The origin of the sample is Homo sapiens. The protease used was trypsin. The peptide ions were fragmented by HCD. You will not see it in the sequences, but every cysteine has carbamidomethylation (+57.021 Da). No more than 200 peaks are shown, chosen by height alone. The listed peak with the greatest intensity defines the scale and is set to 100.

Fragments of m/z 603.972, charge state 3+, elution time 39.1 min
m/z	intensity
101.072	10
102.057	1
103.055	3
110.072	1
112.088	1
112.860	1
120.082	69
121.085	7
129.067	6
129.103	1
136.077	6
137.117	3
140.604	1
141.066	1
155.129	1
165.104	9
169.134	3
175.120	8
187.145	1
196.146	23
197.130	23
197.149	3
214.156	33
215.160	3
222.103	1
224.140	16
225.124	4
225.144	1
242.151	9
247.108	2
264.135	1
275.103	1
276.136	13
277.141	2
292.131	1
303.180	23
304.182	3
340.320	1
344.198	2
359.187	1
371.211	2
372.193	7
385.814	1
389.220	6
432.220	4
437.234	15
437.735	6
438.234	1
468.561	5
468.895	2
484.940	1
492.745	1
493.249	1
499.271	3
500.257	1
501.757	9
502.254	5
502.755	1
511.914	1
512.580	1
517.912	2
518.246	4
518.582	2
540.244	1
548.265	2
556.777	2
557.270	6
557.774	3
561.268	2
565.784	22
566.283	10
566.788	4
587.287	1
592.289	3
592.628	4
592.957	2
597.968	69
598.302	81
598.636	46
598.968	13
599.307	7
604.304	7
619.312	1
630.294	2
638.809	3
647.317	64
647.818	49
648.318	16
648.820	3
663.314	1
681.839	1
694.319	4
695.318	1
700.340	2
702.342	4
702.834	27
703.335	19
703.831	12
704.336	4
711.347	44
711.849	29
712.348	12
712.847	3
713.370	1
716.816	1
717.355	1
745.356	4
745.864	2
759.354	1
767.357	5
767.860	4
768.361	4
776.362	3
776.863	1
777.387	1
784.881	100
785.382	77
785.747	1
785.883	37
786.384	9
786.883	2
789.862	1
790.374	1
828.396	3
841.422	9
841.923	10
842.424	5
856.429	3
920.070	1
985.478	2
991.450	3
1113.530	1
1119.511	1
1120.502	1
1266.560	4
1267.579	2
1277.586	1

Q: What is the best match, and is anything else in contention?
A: QLFQYQEGVREEQR
Confidence: 99%

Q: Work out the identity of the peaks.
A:
y1	175.120
y2	303.180
y3	432.220
y4	561.268
y5++	359.187
y7++	437.234
y8++	501.757
y9++	565.784
y10++	647.317
y11++	711.347
y12++	784.881
y13++	841.422
b2	242.151
b3	389.220
y5-NH3	700.340
y7-NH3	856.429
y8-NH3	985.478
y8-H2O++	492.745
y9-NH3	1113.530
y9-H2O++	556.777
y9-NH3++	557.270
y10-NH3++	638.809
y11-H2O++	702.342
y11-NH3++	702.834
y12-NH3++	776.362
b2-H2O	224.140
b2-NH3	225.124
b3-H2O	371.211
b3-NH3	372.193
b4-H2O	499.271
b4-NH3	500.257
b5-NH3	663.314
b12-H2O++	745.356
a1	101.072
a2	214.156
prec-H2O+++	597.968
int(QY-CO)	264.135
int(FQ)	276.136
int(QY)	292.131
immonium E	102.057
immonium R-NH3	112.088
immonium F	120.082
immonium Y	136.077
immonium F M+1	121.085
a2 M+1	215.160
b2-H2O M+1	225.144
int(FQ) M+1	277.141
y2 M+1	304.182
y7++ M+1	437.735
y7++ M+2	438.234
y8-H2O++ M+1	493.249
y8++ M+1	502.254
y8++ M+2	502.755
y9-NH3++ M+1	557.774
y9++ M+1	566.283
y9++ M+2	566.788
prec-H2O+++ M+1	598.302
prec-H2O+++ M+2	598.636
prec-H2O+++ M+3	598.968
y10++ M+1	647.818
y10++ M+2	648.318
y10++ M+3	648.820
y11-NH3++ M+1	703.335
y11-NH3++ M+2	703.831
y11-NH3++ M+3	704.336
y11++ M+1	711.849
y11++ M+2	712.348
y11++ M+3	712.847
b12-H2O++ M+1	745.864
y12-NH3++ M+1	776.863
y12++ M+1	785.382
y12++ M+2	785.883
y12++ M+3	786.384
y13++ M+1	841.923
y13++ M+2	842.424

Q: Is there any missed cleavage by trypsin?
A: The number of missed sites is 1: after R10.

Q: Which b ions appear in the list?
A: b2 and b3.

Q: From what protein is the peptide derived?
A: Pre-mRNA cleavage complex 2 protein Pcf11 (PCF11, O94913), residues 691 to 704.

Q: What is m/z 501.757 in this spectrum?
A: mz=501.757; ion=y8++; description=the last 8 residues (EGVREEQR), charge 2+